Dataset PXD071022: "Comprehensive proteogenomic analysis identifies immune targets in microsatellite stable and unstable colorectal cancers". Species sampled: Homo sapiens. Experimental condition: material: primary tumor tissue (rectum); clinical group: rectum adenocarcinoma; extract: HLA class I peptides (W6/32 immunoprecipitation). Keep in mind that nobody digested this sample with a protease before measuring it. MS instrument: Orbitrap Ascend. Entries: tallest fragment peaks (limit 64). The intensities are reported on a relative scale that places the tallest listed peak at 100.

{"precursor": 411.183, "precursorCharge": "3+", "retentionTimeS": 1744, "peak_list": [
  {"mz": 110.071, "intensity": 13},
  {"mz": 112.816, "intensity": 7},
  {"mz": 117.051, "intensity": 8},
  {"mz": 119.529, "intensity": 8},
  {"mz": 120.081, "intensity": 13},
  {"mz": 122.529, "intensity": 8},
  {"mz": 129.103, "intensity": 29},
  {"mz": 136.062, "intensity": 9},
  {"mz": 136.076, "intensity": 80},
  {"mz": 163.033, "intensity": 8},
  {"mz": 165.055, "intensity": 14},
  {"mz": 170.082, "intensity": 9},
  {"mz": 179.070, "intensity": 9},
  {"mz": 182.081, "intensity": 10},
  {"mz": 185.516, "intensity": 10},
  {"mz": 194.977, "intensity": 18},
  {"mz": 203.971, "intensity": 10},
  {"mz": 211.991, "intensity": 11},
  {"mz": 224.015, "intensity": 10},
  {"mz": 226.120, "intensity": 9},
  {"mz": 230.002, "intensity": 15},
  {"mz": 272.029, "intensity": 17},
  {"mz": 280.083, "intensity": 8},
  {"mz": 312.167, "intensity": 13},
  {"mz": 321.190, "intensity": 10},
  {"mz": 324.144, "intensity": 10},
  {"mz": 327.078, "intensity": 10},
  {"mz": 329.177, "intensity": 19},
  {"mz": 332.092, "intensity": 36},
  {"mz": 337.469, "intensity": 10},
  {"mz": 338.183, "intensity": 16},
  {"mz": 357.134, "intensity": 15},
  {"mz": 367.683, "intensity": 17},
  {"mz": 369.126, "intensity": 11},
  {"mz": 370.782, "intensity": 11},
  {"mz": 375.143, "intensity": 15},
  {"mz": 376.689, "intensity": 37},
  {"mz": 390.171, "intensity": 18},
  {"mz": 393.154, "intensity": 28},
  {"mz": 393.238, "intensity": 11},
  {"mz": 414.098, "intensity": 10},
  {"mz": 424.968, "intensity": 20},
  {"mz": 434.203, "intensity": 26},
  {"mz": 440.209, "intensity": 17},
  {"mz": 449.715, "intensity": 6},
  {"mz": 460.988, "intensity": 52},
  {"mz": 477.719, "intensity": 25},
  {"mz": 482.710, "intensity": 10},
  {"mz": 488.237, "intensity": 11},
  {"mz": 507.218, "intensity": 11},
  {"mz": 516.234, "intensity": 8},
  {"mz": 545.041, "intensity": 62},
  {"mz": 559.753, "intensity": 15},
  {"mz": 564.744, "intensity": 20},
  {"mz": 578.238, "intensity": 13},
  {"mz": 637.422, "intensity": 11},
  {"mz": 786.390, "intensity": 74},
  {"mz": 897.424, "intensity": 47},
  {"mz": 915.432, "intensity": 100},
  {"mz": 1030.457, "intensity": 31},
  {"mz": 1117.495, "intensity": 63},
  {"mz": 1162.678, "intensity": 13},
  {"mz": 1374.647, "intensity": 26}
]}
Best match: NSDEERYRY
How sure: confident, 99%
Elemental formula: C51H74N16O20 | Bonds covered: 7 of 8 | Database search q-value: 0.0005 | Source protein: Pre-mRNA 3'-end-processing factor FIP1 (FIP1L1, Q6UN15) | Protein positions: 499-507 | Observed mass: 1230.527 Da
Peak annotations:
immonium Y: 136.076
y_1: 182.081
y_4++: 329.177
y_2: 338.183
y_7-NH3++: 507.218
y_5: 786.390
y_6-H2O: 897.424
y_6: 915.432
y_7: 1030.457
y_8: 1117.495